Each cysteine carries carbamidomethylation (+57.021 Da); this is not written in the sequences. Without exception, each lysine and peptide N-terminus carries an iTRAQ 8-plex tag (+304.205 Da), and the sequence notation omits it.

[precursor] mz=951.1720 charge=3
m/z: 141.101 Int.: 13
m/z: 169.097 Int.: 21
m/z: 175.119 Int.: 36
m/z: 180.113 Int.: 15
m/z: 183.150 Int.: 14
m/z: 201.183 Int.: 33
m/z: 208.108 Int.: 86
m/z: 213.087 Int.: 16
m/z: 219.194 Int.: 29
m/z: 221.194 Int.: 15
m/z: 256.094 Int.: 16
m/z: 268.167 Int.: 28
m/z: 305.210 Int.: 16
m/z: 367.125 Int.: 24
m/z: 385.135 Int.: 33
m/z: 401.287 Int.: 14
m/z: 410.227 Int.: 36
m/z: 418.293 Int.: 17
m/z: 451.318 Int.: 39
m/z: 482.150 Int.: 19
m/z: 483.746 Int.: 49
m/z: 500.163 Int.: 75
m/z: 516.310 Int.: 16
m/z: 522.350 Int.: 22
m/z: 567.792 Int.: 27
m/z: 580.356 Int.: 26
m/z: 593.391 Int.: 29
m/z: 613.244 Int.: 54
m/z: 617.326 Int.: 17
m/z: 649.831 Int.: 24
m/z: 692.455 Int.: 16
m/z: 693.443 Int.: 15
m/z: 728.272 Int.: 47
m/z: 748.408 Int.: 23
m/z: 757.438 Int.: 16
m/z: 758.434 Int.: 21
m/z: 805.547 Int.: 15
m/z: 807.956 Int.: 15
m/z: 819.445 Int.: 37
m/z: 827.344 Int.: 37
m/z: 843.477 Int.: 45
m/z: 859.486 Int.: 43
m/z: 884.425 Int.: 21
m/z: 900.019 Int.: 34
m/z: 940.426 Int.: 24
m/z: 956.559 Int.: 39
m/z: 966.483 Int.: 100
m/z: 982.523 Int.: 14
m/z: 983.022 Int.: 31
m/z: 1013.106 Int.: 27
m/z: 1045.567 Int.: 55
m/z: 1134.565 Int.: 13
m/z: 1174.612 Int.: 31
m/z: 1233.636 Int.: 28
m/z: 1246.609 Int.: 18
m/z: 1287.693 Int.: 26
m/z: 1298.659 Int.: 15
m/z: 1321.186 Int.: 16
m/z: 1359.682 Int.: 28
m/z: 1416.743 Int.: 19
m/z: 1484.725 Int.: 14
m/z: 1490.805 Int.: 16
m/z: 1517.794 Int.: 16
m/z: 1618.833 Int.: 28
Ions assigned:
| m/z | ion |
|---|---|
| 175.119 | y1 |
| 268.167 | internal PAV |
| 305.210 | intact tag |
| 401.287 | y3 |
| 516.310 | y4 |
| 748.408 | b4 |
| 758.434 | y6 |
| 819.445 | b5 |
| 859.486 | y7 |
| 966.483 | b6 |
| 1045.567 | y8 |
| 1134.565 | b8 |
| 1174.612 | y9 |
| 1233.636 | b9 |
| 1287.693 | y10 |
| 1416.743 | y11 |
| 1517.794 | y12 |
| 1618.833 | y13 |
Putative peptide: TVENAM(+15.99)PAVTTELEWTIQ(+0.98)DLLR
Conf.: high
Molecular formula: C118[13C]7H203N30[15N]O42S | Theoretical neutral mass: 2850.4628 Da | Precursor error: +11.0 ppm | Bond coverage: 15 of 21 | Protein: Ribosomal protein/NADH dehydrogenase domain-containing protein (PHATRDRAFT_44596, B7FUM1) | Residues: 52-73 | Precursor neutral mass: 2850.494 Da

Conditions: Sampled organism(s): Phaeodactylum tricornutum. Experimental condition: material: cells. Protein digestion was performed with trypsin. Spectra from LTQ Orbitrap Velos.